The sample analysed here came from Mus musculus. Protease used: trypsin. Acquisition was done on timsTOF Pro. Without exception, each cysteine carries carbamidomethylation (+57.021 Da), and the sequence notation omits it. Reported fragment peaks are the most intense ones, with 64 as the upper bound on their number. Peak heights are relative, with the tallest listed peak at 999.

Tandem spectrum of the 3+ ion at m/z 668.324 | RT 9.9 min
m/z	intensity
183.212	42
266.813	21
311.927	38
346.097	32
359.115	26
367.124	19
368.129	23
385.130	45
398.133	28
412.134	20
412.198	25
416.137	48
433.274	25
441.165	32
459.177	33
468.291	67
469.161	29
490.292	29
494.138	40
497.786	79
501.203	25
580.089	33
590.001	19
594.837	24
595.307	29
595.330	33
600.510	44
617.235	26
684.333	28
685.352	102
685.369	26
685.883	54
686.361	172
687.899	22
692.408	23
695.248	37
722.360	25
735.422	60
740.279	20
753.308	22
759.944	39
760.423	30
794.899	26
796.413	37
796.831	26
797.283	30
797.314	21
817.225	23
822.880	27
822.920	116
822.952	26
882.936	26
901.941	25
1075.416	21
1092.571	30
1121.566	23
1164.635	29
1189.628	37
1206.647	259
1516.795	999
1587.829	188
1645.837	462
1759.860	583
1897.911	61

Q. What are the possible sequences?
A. DGADGAFYPDEIQRPPVR
Reliability: almost certain

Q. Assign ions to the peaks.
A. {"b4+": 359.115, "b5-H2O+": 398.133, "b5+": 416.137, "y7++": 433.274, "y4+": 468.291, "b6-H2O+": 469.161, "y8++": 497.786, "y10-H2O++": 594.837, "y10-NH3++": 595.330, "y11++": 685.369, "y6-NH3+": 735.422, "b8+": 797.314, "y14++": 822.920, "y9-NH3+": 1092.571, "y10-NH3+": 1189.628, "y10+": 1206.647, "y12+": 1516.795, "y13+": 1587.829, "y15+": 1759.860}

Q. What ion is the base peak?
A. At m/z 1516.795 the ion is y12+, which denotes the last 12 residues (FYPDEIQRPPVR), charge 1+.

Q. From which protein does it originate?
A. Tax1-binding protein 1 homolog (Tax1bp1, Q3UKC1), residues 673 to 690.

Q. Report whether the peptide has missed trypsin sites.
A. Missed cleavages: none.

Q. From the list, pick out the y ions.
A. y4, y7, y8, y10, y11, y12, y13, y14 and y15.